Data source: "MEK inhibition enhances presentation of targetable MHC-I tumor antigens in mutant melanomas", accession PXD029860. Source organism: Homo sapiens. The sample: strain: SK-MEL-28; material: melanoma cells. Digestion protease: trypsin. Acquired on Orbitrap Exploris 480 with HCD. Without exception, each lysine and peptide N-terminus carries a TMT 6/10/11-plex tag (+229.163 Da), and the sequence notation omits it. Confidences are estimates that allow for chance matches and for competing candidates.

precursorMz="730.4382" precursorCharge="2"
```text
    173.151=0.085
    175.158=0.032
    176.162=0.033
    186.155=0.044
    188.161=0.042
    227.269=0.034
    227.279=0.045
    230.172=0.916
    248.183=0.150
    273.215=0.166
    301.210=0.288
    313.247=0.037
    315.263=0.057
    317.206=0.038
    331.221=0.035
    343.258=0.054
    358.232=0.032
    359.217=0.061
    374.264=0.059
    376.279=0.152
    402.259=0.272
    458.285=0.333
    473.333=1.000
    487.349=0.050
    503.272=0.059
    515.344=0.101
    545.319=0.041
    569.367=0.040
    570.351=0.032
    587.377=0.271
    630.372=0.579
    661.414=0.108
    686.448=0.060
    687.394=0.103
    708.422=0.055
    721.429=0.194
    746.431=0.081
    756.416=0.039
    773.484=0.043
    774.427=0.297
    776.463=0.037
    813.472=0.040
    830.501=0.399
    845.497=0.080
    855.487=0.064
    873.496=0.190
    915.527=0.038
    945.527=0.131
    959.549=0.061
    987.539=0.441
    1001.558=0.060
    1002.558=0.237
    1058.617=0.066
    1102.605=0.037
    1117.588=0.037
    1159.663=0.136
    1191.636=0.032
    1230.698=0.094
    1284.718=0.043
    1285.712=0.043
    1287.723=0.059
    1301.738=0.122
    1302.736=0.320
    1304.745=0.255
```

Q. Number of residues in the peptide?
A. Residue count: 10.

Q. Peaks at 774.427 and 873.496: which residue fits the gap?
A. The spacing of 99.069 matches valine (V), whose residue mass is 99.068.

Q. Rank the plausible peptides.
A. ATIDGSVNPK
Posterior probability: 0.99

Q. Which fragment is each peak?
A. {"473.333": "y2", "230.172": "intact tag", "630.372": "b4", "987.539": "b8", "830.501": "y6", "774.427": "b6", "301.210": "b1", "402.259": "b2", "587.377": "y3", "721.429": "prec-H2O^2", "873.496": "b7", "273.215": "a1", "376.279": "y1", "1159.663": "y9", "945.527": "y7", "687.394": "b5", "515.344": "b3", "746.431": "a6", "845.497": "a7", "1058.617": "y8", "855.487": "b7-H2O", "959.549": "a8", "686.448": "y4", "374.264": "a2", "487.349": "a3", "773.484": "y5", "569.367": "y3-H2O", "813.472": "y6-NH3", "756.416": "b6-H2O", "570.351": "y3-NH3"}

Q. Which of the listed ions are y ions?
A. y1, y2, y3, y4, y5, y6, y7, y8 and y9.